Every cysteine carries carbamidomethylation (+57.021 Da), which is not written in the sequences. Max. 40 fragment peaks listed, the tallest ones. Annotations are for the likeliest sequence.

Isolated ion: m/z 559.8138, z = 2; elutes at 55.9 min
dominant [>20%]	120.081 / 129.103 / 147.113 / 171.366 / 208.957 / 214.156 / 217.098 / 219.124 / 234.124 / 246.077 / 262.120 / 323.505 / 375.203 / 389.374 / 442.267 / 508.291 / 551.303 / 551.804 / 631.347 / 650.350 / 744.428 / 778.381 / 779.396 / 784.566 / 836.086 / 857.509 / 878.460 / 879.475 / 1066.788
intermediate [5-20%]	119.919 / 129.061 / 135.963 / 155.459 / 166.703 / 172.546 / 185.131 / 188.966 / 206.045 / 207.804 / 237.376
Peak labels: y1+ +K at 147.113, y5+ at 631.347, y6+ +I at 744.428, y7+ +L at 857.509, b2+ +NF at 262.120, b3+ +L at 375.203, y1-H2O+ at 129.103, a2+ at 234.124, prec-NH3++ at 551.303, F immonium at 120.081
Suggested sequence: NFLIENIQK 0.98
Modified residues: none; Calculated mass: 1117.6132 Da; Precursor mass error: -0.1 ppm; Backbone bonds with an ion: 4 of 8; Source protein: histidine--tRNA ligase (PBANKA_1308900, A0A509AP92); Protein positions: 190-198; Species: Plasmodium berghei; Measured neutral mass: 1117.613 Da; Order not shown by the fragments: N1-F2, E5-Q8

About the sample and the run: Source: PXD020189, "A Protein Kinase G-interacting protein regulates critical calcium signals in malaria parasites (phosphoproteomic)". Source organism: Plasmodium berghei ANKA. Digestion was done with trypsin. The instrument in this experiment was Orbitrap Fusion Lumos.